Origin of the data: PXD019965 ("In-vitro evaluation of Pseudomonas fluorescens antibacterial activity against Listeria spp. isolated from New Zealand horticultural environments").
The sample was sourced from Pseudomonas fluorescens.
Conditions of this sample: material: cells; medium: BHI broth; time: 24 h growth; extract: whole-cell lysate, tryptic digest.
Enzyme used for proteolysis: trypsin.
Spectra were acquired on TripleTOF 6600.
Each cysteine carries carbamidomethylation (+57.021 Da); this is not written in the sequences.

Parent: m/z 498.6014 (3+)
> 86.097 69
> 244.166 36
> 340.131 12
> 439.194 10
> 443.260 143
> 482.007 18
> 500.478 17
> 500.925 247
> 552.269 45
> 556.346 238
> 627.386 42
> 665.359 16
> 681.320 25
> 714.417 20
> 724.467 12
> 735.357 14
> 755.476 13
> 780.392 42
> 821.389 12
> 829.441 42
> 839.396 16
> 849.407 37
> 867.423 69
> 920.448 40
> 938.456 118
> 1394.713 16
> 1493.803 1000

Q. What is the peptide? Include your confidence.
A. VSDHLIDSALAQPK (99%)

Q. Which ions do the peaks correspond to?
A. y2 = 244.166, y4 = 443.260, y5 = 556.346, y6 = 627.386, y7 = 714.417, y8 = 829.441, y13 = 1394.713, b4 = 439.194, b5 = 552.269, b6 = 665.359, b7 = 780.392, b8 = 867.423, b9 = 938.456, b8-H2O = 849.407, b9-H2O = 920.448, p = 1493.803, L/I immonium = 86.097

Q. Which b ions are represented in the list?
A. b4, b5, b6, b7, b8 and b9.